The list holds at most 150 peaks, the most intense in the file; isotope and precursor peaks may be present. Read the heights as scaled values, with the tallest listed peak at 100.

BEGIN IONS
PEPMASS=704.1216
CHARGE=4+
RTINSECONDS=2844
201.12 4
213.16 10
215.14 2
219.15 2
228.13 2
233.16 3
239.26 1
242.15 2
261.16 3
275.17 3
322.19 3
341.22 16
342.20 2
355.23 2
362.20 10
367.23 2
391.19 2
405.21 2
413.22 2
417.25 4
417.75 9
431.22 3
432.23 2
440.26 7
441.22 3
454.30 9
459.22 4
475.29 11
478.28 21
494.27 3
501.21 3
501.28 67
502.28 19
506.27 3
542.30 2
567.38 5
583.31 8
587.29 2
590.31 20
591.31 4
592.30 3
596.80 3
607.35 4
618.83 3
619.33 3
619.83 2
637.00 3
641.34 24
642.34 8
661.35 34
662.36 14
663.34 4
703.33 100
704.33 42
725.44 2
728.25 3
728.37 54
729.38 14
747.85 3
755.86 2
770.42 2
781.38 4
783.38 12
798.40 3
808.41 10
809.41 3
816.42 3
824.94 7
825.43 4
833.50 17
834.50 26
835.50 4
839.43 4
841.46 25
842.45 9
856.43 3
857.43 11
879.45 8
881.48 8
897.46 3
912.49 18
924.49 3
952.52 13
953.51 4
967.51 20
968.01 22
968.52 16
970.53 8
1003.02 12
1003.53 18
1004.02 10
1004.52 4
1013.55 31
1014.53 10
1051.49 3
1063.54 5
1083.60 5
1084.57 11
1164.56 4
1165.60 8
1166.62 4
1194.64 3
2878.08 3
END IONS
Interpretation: ALTAHLYSLLQTQHALGDAFADLSQK as its M+1 isotope
Posterior probability: 90%
Calculated monoisotopic mass: 2811.4555 Da | Intensity explained: 25% | Cleavages seen: 14 of 25 | Protein: Arfaptin-2 (ARFIP2, P53365) | Position in protein: 149-174
Matched peaks: 275.17 is y2, 362.20 is y3, 475.29 is y4, 590.31 is y5, 661.35 is y6, 808.41 is y7, 879.45 is y8, 1051.49 is y10, 1164.56 is y11, 494.27 is b5, 607.35 is b6, 770.42 is b7, 970.53 is b9, 1083.60 is b10, 824.94 is b15++, 881.48 is b16++, 967.51 is b18++, 1003.02 is b19++, 431.22 is y8-H2O++, 856.43 is y16-H2O++, 839.43 is b8-H2O, 952.52 is b9-H2O, 1194.64 is b11-NH3, 816.42 is b15-NH3++, 242.15 is internal ALG, 322.19 is internal AHL, 355.23 is internal LLQ, 591.31 is y5 M+1, 662.36 is y6 M+1, 809.41 is y7 M+1, 825.43 is b15++ M+1, 968.01 is b18++ M+1

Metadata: Origin (species): Homo sapiens. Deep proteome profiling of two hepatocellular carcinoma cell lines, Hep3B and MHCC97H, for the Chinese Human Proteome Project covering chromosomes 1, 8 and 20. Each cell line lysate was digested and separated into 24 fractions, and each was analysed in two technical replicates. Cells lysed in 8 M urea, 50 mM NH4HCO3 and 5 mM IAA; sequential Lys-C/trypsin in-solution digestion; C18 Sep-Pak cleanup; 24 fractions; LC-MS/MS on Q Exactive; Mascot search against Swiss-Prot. Sample details: run type: fraction series; strain: MHCC97H; material: cells; health: hepatocellular carcinoma; method: Q Exactive, data-dependent LC-MS/MS; fraction: fraction 20. Ion dissociation was performed by HCD.